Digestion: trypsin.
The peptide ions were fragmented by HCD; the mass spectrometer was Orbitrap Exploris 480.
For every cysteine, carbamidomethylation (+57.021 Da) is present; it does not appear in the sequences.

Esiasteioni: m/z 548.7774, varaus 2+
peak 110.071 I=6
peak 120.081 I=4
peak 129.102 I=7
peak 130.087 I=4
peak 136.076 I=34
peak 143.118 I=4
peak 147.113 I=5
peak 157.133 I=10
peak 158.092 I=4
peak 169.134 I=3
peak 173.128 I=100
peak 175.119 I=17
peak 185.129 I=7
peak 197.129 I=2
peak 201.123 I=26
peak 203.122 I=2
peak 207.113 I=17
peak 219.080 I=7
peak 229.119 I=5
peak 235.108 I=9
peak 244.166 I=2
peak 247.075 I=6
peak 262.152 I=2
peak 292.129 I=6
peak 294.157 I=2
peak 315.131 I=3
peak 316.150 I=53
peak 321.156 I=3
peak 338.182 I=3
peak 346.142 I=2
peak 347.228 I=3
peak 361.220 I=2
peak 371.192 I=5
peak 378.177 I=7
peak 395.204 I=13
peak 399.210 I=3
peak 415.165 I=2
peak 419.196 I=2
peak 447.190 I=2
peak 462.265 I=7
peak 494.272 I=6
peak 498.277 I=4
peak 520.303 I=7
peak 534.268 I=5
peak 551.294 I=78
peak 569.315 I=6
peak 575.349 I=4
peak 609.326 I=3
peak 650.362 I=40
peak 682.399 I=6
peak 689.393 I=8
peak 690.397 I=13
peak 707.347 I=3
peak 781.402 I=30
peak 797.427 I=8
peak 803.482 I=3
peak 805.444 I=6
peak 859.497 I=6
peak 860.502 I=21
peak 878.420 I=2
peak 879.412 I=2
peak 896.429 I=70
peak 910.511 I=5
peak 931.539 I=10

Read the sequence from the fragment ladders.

The precursor sits at m/z 548.7774 with charge 2+, so the neutral mass is 1095.540 Da.

Stepping through the y ions from the C-terminus, beginning from water plus a proton (19.018):
y1 175.119: +156.101 = R
y2 338.182: +163.063 = Y
y3 395.204: +57.022 = G
y4 494.272: +99.068 = V
y5 551.294: +57.022 = G
y6 650.362: +99.068 = V
y7 781.402: +131.040 = M
y8 896.429: +115.027 = D
Intact peptide (MH+) less the final y ion: 200.12 = maybe L/I + S, or T + V; order not shown

Start at 1.007 (a proton) and follow the b series from the N-terminus:
b2 201.123: +200.116 = maybe L/I + S, or T + V; order not shown
b3 316.150: +115.027 = D
b4 447.190: +131.040 = M

Reading, N- to C-terminus: [gap 200.116]DMVGVGYR (unresolved stretches are given as masses).

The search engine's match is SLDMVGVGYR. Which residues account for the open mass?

200.116 Da is SL, whose residues add up to 200.116.
The peptide's calculated mass is 1095.538 Da.

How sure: 0.99
Assignments:
y1+ 175.119
y2+ 338.182
y3+ 395.204
y4+ 494.272
y5+ 551.294
y6+ 650.362
y7+ 781.402
y8+ 896.429
b2+ 201.123
b3+ 316.150
b4+ 447.190
y1-NH3+ 158.092
y2-NH3+ 321.156
y3-NH3+ 378.177
y5-NH3+ 534.268
y8-H2O+ 878.420
a2+ 173.128
a4+ 419.196
internal DM-CO 219.080
internal LD 229.119
internal DM 247.075
internal DMV 346.142
Y immonium 136.076
Likely interfering peptide: YAGLNLTVSR [z=2] - b2+ 235.108, y2+ 262.152, b3+ 292.129, y3+ 361.220, y4+ 462.265, y5+ 575.349, y6+ 689.393, y8+ 859.497